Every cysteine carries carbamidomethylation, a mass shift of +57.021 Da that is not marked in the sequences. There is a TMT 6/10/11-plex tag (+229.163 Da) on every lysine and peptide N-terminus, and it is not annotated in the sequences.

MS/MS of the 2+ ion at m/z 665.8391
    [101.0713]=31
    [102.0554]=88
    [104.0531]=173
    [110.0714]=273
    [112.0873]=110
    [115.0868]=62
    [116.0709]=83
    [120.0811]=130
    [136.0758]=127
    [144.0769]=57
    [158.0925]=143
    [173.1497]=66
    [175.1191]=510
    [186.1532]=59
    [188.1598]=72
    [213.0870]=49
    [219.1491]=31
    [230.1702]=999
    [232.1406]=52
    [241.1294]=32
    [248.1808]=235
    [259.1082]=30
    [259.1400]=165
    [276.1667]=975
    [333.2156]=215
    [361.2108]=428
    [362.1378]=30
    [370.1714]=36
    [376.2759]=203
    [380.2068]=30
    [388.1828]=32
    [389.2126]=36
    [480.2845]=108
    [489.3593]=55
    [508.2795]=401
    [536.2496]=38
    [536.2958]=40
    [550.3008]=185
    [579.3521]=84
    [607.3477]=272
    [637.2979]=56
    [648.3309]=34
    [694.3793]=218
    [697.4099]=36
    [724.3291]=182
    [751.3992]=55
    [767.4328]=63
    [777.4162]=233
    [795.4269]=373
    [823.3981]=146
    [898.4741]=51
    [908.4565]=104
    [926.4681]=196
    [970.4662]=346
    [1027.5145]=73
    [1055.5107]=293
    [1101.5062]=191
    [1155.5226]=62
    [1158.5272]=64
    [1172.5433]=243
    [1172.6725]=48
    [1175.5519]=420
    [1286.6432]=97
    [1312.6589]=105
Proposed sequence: MFVSTMETR
Reliability: 0.99
Calculated mass: 1329.6624 Da; Intensity explained: 69%; Bonds covered: 8 of 8; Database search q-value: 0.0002; Measured neutral mass: 1329.664 Da; Order taken from the database: none
Fragment ions:
    [101.0713]=31 n/a
    [102.0554]=88 imm. E
    [104.0531]=173 imm. M
    [110.0714]=273 n/a
    [112.0873]=110 imm. R-NH3
    [115.0868]=62 n/a
    [116.0709]=83 n/a
    [120.0811]=130 imm. F
    [136.0758]=127 n/a
    [144.0769]=57 n/a
    [158.0925]=143 y1-NH3
    [173.1497]=66 n/a
    [175.1191]=510 y1
    [186.1532]=59 n/a
    [188.1598]=72 n/a
    [213.0870]=49 n/a
    [219.1491]=31 n/a
    [230.1702]=999 tag ion
    [232.1406]=52 n/a
    [241.1294]=32 n/a
    [248.1808]=235 n/a
    [259.1082]=30 n/a
    [259.1400]=165 y2-NH3
    [276.1667]=975 y2
    [333.2156]=215 a1
    [361.2108]=428 b1
    [362.1378]=30 internal TME
    [370.1714]=36 n/a
    [376.2759]=203 n/a
    [380.2068]=30 n/a
    [388.1828]=32 y3-NH3
    [389.2126]=36 n/a
    [480.2845]=108 a2
    [489.3593]=55 n/a
    [508.2795]=401 b2
    [536.2496]=38 y4
    [536.2958]=40 n/a
    [550.3008]=185 n/a
    [579.3521]=84 a3
    [607.3477]=272 b3
    [637.2979]=56 y5
    [648.3309]=34 n/a
    [694.3793]=218 b4
    [697.4099]=36 n/a
    [724.3291]=182 y6
    [751.3992]=55 n/a
    [767.4328]=63 a5
    [777.4162]=233 b5-H2O
    [795.4269]=373 b5
    [823.3981]=146 y7
    [898.4741]=51 a6
    [908.4565]=104 b6-H2O
    [926.4681]=196 b6
    [970.4662]=346 y8
    [1027.5145]=73 a7
    [1055.5107]=293 b7
    [1101.5062]=191 n/a
    [1155.5226]=62 n/a
    [1158.5272]=64 n/a
    [1172.5433]=243 n/a
    [1172.6725]=48 n/a
    [1175.5519]=420 n/a
    [1286.6432]=97 n/a
    [1312.6589]=105 n/a

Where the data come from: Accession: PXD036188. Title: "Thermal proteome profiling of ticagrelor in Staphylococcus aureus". Species of origin: Staphylococcus aureus. The sample: tmt mix: ticagrelor doses and temperatures (2D thermal proteome profiling). Protease used: trypsin. Instrument used: Q Exactive.